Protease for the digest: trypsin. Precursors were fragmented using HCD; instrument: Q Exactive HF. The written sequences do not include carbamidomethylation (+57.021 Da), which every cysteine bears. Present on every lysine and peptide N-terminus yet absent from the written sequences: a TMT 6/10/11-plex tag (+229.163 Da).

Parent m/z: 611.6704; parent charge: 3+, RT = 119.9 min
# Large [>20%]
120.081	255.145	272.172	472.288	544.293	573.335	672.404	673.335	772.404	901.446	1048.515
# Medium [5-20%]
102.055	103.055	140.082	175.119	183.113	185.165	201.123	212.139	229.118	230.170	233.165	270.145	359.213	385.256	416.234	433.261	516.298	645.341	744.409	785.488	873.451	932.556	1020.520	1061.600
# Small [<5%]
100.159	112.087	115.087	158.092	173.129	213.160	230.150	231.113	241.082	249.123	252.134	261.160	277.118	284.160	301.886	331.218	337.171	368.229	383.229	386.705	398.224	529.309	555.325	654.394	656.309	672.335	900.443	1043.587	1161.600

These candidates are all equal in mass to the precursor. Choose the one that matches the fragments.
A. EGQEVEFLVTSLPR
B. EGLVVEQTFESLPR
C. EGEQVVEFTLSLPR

A
Per candidate, the matched b and y ions number 17 for A, 7 for B and 9 for C.

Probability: 0.99
Explained peaks: imm E at 102.055, imm R-NH3 at 112.087, imm F at 120.081, y1-NH3 at 158.092, int. VT-CO at 173.129, y1 at 175.119, int. VT-H2O at 183.113, int. LV-CO at 185.165, int. VT at 201.123, int. LV at 213.160, int. EV at 229.118, whole tag at 230.170, int. FL-CO at 233.165, int. EF-CO at 249.123, y2-NH3 at 255.145, int. FL at 261.160, y2 at 272.172, int. EF at 277.118, a1 at 331.218, b1 at 359.213, y3-NH3 at 368.229, y3 at 385.256, b2-H2O at 398.224, b2 at 416.234, y4 at 472.288, a3 at 516.298, b3 at 544.293, y5-H2O at 555.325, y5 at 573.335, a4 at 645.341, y6-H2O at 654.394, b4-NH3 at 656.309, y6 at 672.404, b4 at 673.335, a5 at 744.409, b5 at 772.404, y7 at 785.488, a6 at 873.451, b6 at 901.446, y8 at 932.556, a7 at 1020.520, y9-H2O at 1043.587, b7 at 1048.515, y9 at 1061.600, b8 at 1161.600